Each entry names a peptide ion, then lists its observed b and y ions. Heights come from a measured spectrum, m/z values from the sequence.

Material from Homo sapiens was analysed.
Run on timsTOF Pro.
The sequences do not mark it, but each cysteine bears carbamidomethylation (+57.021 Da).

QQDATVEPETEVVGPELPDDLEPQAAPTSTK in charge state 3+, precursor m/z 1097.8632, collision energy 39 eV
MZ:450.743 | int:457 | ann:y9++
MZ:533.293 | int:440 | ann:y5
MZ:544.236 | int:451 | ann:b5
MZ:604.330 | int:365 | ann:y6
MZ:643.305 | int:177 | ann:b6
MZ:735.360 | int:594 | ann:y14++
MZ:772.347 | int:320 | ann:b7
MZ:791.902 | int:485 | ann:y15++
MZ:803.426 | int:377 | ann:y8
MZ:869.400 | int:382 | ann:b8
MZ:900.479 | int:411 | ann:y9
MZ:904.949 | int:445 | ann:y17++
MZ:933.460 | int:999 | ann:y18++
MZ:998.443 | int:342 | ann:b9
MZ:1099.490 | int:285 | ann:b10
MZ:1228.533 | int:280 | ann:b11
MZ:1327.601 | int:257 | ann:b12
MZ:1372.659 | int:148 | ann:y13
MZ:1426.670 | int:240 | ann:b13
MZ:1469.712 | int:143 | ann:y14
MZ:1483.691 | int:234 | ann:b14

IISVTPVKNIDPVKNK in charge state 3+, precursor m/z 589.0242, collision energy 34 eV
MZ:389.251 | int:706 | ann:y3
MZ:585.372 | int:901 | ann:y5
MZ:676.898 | int:999 | ann:y12++
MZ:700.399 | int:488 | ann:y6
MZ:769.949 | int:751 | ann:y14++
MZ:927.526 | int:466 | ann:y8
MZ:1065.667 | int:323 | ann:b10
MZ:1251.742 | int:608 | ann:y11

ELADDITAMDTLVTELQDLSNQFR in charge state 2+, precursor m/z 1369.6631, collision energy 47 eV
MZ:450.246 | int:999 | ann:y3
MZ:544.225 | int:729 | ann:b5
MZ:651.321 | int:589 | ann:y5
MZ:657.309 | int:979 | ann:b6
MZ:829.394 | int:500 | ann:b8
MZ:960.434 | int:320 | ann:b9

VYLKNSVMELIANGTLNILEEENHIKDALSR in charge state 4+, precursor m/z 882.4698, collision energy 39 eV
MZ:375.235 | int:408 | ann:y3
MZ:532.776 | int:576 | ann:b9++
MZ:589.318 | int:970 | ann:b10++
MZ:618.361 | int:372 | ann:b5
MZ:645.860 | int:773 | ann:b11++
MZ:705.393 | int:423 | ann:b6
MZ:766.911 | int:722 | ann:b14++
MZ:777.400 | int:642 | ann:y13++
MZ:804.461 | int:284 | ann:b7
MZ:890.963 | int:525 | ann:y15++
MZ:930.998 | int:715 | ann:b17++
MZ:935.502 | int:635 | ann:b8
MZ:939.537 | int:766 | ann:y8
MZ:947.505 | int:685 | ann:y16++
MZ:998.029 | int:999 | ann:y17++
MZ:1026.540 | int:489 | ann:y18++
MZ:1064.544 | int:153 | ann:b9
MZ:1083.561 | int:489 | ann:y19++
MZ:1119.080 | int:627 | ann:y20++
MZ:1175.622 | int:387 | ann:y21++
MZ:1177.629 | int:445 | ann:b10

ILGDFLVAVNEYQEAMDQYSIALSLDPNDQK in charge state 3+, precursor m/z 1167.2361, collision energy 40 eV
MZ:275.171 | int:361 | ann:y2
MZ:390.198 | int:809 | ann:y3
MZ:546.292 | int:404 | ann:b5
MZ:601.294 | int:429 | ann:y5
MZ:607.325 | int:512 | ann:y11++
MZ:650.841 | int:838 | ann:y12++
MZ:659.376 | int:419 | ann:b6
MZ:716.321 | int:999 | ann:y6
MZ:758.445 | int:317 | ann:b7
MZ:829.405 | int:395 | ann:y7
MZ:829.482 | int:283 | ann:b8
MZ:916.437 | int:297 | ann:y8
MZ:928.550 | int:366 | ann:b9
MZ:954.954 | int:434 | ann:y17++
MZ:1029.521 | int:44 | ann:y9
MZ:1042.593 | int:107 | ann:b10
MZ:1100.558 | int:341 | ann:y10
MZ:1165.036 | int:624 | ann:y20++
MZ:1300.674 | int:185 | ann:y12
MZ:1334.699 | int:234 | ann:b12
MZ:1371.632 | int:590 | ann:y24++

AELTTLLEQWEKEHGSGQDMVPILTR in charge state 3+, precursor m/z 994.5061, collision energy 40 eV
MZ:389.251 | int:516 | ann:y3
MZ:415.219 | int:716 | ann:b4
MZ:516.266 | int:528 | ann:b5
MZ:599.388 | int:999 | ann:y5
MZ:629.350 | int:354 | ann:b6
MZ:698.456 | int:271 | ann:y6
MZ:705.862 | int:561 | ann:y13++
MZ:829.496 | int:342 | ann:y7
MZ:834.430 | int:709 | ann:y15++
MZ:854.931 | int:728 | ann:b14++
MZ:871.477 | int:690 | ann:b8
MZ:883.441 | int:567 | ann:b15++
MZ:898.952 | int:690 | ann:y16++
MZ:926.957 | int:535 | ann:b16++
MZ:944.523 | int:503 | ann:y8
MZ:955.468 | int:651 | ann:b17++
MZ:999.536 | int:625 | ann:b9
MZ:1019.497 | int:535 | ann:b18++
MZ:1056.021 | int:612 | ann:y18++
MZ:1072.582 | int:496 | ann:y9
MZ:1120.542 | int:412 | ann:y19++
MZ:1129.603 | int:116 | ann:y10
MZ:1177.084 | int:400 | ann:y20++
MZ:1185.615 | int:329 | ann:b10
MZ:1216.635 | int:367 | ann:y11
MZ:1273.657 | int:387 | ann:y12
MZ:1334.674 | int:438 | ann:y23++

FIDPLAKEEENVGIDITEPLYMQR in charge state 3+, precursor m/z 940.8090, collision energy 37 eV
MZ:303.178 | int:77 | ann:y2
MZ:376.187 | int:301 | ann:b3
MZ:404.213 | int:302 | ann:y6++
MZ:434.218 | int:299 | ann:y3
MZ:468.734 | int:199 | ann:y7++
MZ:473.239 | int:90 | ann:b4
MZ:575.800 | int:150 | ann:y9++
MZ:586.324 | int:179 | ann:b5
MZ:586.795 | int:257 | ann:b10++
MZ:597.281 | int:227 | ann:y4
MZ:643.817 | int:271 | ann:b11++
MZ:657.361 | int:158 | ann:b6
MZ:689.855 | int:199 | ann:y11++
MZ:693.351 | int:172 | ann:b12++
MZ:710.365 | int:153 | ann:y5
MZ:718.366 | int:120 | ann:y12++
MZ:721.862 | int:150 | ann:b13++
MZ:767.900 | int:130 | ann:y13++
MZ:778.404 | int:185 | ann:b14++
MZ:785.456 | int:69 | ann:b7
MZ:807.418 | int:999 | ann:y6
MZ:824.922 | int:125 | ann:y14++
MZ:835.917 | int:398 | ann:b15++
MZ:892.459 | int:142 | ann:b16++
MZ:914.498 | int:93 | ann:b8
MZ:936.461 | int:320 | ann:y7
MZ:942.983 | int:153 | ann:b17++
MZ:1007.504 | int:329 | ann:b18++
MZ:1037.508 | int:408 | ann:y8
MZ:1043.541 | int:58 | ann:b9
MZ:1056.031 | int:97 | ann:b19++
MZ:1112.573 | int:153 | ann:b20++
MZ:1150.593 | int:107 | ann:y9
MZ:1172.583 | int:79 | ann:b10
MZ:1194.104 | int:230 | ann:b21++
MZ:1223.120 | int:209 | ann:y21++
MZ:1265.620 | int:106 | ann:y10
MZ:1280.634 | int:160 | ann:y22++
MZ:1286.626 | int:195 | ann:b11
MZ:1378.703 | int:123 | ann:y11
MZ:1385.695 | int:63 | ann:b12
MZ:1435.725 | int:67 | ann:y12
MZ:1442.716 | int:86 | ann:b13
MZ:1555.800 | int:95 | ann:b14